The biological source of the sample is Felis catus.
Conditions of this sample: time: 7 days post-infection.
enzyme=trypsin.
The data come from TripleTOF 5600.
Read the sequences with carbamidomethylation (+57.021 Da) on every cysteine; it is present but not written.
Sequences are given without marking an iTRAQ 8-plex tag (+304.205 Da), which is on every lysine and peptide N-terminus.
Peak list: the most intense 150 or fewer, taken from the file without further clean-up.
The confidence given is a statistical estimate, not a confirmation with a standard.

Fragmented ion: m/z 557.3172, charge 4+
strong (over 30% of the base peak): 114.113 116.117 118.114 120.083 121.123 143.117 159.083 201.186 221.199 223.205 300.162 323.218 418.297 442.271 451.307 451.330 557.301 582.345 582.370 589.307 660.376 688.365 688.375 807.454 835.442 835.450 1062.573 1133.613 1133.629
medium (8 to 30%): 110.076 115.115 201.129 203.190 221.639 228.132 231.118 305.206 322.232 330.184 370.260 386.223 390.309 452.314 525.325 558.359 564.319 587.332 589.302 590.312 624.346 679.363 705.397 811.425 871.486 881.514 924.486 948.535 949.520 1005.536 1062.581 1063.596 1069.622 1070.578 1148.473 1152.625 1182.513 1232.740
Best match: HM[+15.9949]VFLGGAVLADIMK (99%)
Modifications: oxidation on M2
Formula: C87[13C]14H168N24[15N]2O25S2
Theoretical neutral mass: 2225.2526 Da
Error: -5.8 ppm
Intensity explained: 35%
Bond coverage: 9 of 14
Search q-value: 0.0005
Taxon: Felis catus
Order taken from the database: V9-L10, A11-K15
Matched peaks: reporter = 114.113, reporter = 115.115, reporter = 116.117, reporter = 118.114, reporter = 121.123, b1^2 = 221.639, b1 = 442.271, b2 = 589.307, b2+i = 590.312, a3 = 660.376, b3 = 688.375, a4 = 807.454, b4 = 835.442, y5 = 881.514, b5 = 948.535, b6 = 1005.536, b7 = 1062.573, b8 = 1133.613